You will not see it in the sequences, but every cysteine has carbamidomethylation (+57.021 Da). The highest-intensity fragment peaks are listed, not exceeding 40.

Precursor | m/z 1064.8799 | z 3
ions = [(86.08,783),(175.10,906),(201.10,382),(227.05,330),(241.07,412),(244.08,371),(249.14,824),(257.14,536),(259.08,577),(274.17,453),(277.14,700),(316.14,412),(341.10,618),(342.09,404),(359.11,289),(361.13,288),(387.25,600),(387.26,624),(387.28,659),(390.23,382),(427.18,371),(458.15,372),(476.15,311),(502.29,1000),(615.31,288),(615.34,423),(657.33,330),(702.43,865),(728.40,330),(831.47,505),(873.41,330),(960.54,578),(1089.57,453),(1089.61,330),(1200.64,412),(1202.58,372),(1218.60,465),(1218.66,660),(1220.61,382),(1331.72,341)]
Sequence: YLLANGLGSDTDIAVQDDIEEEESLDIVR - about even, 60%
Observed mass: 3191.618 Da
Annotation: 387.26 is y3 | 390.23 is b3 | 502.29 is y4 | 615.31 is b6-NH3 | 657.33 is y11-H2O++ | 702.43 is y6 | 728.40 is b7-NH3 | 831.47 is y7 | 1202.58 is b12-H2O | 1218.60 is y10

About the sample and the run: Organism: Bacillus subtilis. Cleavage enzyme: trypsin. Acquisition instrument: TripleTOF 5600.